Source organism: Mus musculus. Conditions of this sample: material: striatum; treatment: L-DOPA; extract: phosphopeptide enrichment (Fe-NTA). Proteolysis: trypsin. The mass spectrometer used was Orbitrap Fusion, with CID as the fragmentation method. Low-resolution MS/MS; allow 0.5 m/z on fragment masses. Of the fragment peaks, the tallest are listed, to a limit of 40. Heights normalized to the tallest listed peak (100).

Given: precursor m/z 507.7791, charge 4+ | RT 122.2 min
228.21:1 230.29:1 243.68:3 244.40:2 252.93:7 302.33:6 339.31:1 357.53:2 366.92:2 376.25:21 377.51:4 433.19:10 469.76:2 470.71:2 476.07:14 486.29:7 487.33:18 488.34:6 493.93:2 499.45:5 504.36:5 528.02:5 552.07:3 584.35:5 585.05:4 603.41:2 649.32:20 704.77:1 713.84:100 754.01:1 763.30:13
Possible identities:
  [TMT6plex]-HVPS[Phospho]PLNLEEVQK[TMT6plex] (99%)
Modifications: a TMT 6/10/11-plex tag on the N-terminus, phosphorylation on S4 and a TMT 6/10/11-plex tag on K13 | Formula: C82[13C]8H149N20[15N]2O28P | Bonds covered: 7 of 12 | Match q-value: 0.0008 | Source protein: SH3-containing GRB2-like protein 3-interacting protein 1 (Sgip1, Q8VD37) | Precursor neutral mass: 2027.087 Da | Stretches of unproven order: H1-L6
Annotation:
mz,ion
302.33,y3 2+
376.25,y1
470.71,b6 2+
486.29,y2-H2O
487.33,y2-NH3
488.34,y2-NH3 iso1
504.36,y2
528.02,b7 2+
584.35,b8 2+
649.32,b9 2+
713.84,b11-H3PO4 2+ or b10 2+
763.30,b11 2+